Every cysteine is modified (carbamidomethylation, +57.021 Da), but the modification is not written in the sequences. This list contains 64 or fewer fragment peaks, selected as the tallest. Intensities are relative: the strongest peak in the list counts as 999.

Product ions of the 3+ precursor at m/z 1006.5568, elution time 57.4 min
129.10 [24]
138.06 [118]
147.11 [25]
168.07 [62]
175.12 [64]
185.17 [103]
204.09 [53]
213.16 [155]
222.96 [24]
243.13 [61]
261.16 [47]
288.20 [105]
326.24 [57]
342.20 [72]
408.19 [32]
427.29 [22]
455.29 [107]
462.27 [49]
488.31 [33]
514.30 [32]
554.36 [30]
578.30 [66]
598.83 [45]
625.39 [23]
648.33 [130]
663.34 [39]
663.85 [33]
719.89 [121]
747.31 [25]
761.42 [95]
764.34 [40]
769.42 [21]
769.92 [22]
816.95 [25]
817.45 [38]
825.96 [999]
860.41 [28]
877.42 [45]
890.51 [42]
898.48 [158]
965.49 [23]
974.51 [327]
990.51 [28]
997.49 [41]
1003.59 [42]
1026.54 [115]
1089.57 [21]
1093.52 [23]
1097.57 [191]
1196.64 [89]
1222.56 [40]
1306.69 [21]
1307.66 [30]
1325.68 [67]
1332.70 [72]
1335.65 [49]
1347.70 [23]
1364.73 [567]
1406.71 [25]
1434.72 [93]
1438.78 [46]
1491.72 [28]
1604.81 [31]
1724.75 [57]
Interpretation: LNALEVQGRETRLVLEVAQHLGESTVR
Conf.: highly likely
Molecular formula: C129H221N41O42 | Monoisotopic mass: 3016.6418 Da | Cleavages seen: 12 of 26 | Organism: Homo sapiens | Precursor neutral mass: 3016.649 Da
Peak identities:
y1: 175.12
int LV-CO: 185.17
int LV: 213.16
int LE: 243.13
int LVL: 326.24
int LEV: 342.20
int LVLE: 455.29
y4: 462.27
y11²⁺: 598.83
y6: 648.33
y12²⁺: 663.34
y13²⁺: 719.89
y7: 761.42
y14²⁺: 769.42
y14²⁺+i: 769.92
y15-H2O²⁺: 816.95
y15-NH3²⁺: 817.45
y15²⁺: 825.96
y8: 898.48
y9: 1026.54
y10: 1097.57
y11: 1196.64
y12-H2O: 1307.66
y12: 1325.68
y13: 1438.78

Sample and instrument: Species: Homo sapiens. The sample: material: liver tissue; method: LC-MS/MS, Q Exactive HF. Frag. method: HCD.